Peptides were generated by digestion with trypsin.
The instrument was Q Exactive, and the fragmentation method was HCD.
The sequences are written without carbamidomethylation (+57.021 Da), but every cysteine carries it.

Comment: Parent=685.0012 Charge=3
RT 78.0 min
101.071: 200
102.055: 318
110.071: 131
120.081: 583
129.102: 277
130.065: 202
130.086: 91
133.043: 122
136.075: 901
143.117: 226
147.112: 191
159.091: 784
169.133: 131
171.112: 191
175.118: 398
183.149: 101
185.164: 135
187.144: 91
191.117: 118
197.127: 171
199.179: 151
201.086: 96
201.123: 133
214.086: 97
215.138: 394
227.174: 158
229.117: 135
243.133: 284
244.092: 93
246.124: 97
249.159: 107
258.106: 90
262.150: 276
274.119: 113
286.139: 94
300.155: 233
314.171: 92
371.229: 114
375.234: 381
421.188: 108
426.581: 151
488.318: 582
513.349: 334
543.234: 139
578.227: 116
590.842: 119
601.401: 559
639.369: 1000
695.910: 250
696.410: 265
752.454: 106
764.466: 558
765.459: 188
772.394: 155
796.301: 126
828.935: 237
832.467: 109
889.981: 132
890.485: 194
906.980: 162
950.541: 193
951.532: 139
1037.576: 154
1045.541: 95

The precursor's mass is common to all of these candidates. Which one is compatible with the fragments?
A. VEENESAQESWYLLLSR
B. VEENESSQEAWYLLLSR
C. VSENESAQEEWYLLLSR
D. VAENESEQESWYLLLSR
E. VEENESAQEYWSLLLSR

It's D: VAENESEQESWYLLLSR. How many b and y ions does each candidate match? 9 for A, 8 for B, 7 for C, 11 for D and 7 for E.

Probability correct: 0.99
Peak assignments: 136.075 Imm-Y, 159.091 Imm-W, 488.318 y(4), 601.401 y(5), 764.466 y(6), 175.118 y(1), 375.234 y(3), 102.055 Imm-E, 262.150 y(2), 300.155 b(3), 143.117 a(2), 101.071 Imm-Q, 950.541 y(7), 171.112 b(2), 1037.576 y(8), 543.234 b(5)